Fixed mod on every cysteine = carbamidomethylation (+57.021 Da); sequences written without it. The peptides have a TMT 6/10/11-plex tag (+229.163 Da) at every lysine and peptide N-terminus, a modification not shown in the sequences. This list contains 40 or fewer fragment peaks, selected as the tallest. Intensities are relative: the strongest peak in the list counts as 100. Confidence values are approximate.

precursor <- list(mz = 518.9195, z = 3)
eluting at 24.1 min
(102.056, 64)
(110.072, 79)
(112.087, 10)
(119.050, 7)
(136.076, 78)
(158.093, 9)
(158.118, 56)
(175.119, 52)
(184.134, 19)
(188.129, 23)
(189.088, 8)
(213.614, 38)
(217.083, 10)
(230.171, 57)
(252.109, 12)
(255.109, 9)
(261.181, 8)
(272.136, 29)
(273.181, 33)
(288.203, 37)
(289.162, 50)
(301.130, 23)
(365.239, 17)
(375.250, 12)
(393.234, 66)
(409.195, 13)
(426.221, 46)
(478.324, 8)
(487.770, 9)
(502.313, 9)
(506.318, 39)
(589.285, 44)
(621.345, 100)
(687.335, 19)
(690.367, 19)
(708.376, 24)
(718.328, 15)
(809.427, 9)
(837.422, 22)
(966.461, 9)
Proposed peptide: YLDSEEYHNR
Estimated confidence: 99%
Mods: only the fixed ones | Molecular formula: C65[13C]4H100N17[15N]O23 | Matched intensity: 80% | Bonds covered: 9 of 9 | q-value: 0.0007 | Source protein: Small ribosomal subunit protein mS40 (Mrps18b, Q99N84) | Residues: 56-65 | Taxon: Mus musculus | Stretches of unproven order: none
Peak identities:
- imm E, 102.056
- imm H, 110.072
- imm R-NH3, 112.087
- imm Y, 136.076
- y1-NH3, 158.093
- y1, 175.119
- internal SE-CO, 189.088
- y3(2+), 213.614
- internal SE, 217.083
- intact tag, 230.171
- internal HN, 252.109
- y2-NH3, 272.136
- y2, 289.162
- internal YH, 301.130
- a1, 365.239
- b1, 393.234
- y3-NH3, 409.195
- y3, 426.221
- a2, 478.324
- b2, 506.318
- y4, 589.285
- b3, 621.345
- b4-H2O, 690.367
- b4, 708.376
- y5, 718.328
- a5, 809.427
- b5, 837.422
- b6, 966.461

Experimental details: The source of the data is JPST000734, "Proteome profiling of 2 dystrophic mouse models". This one is from Mus musculus. Recorded for this sample: strain: C57BL/6 background; material: tibialis anterior muscle; health: mixed: healthy and Duchenne muscular dystrophy models; time: 16 weeks of age; multiplexed genotypes: wild type, mdx, mdx52 (3 mice each); fraction: IEF fraction 57. Cleaved with trypsin. MS/MS on Q Exactive, fragmentation by HCD.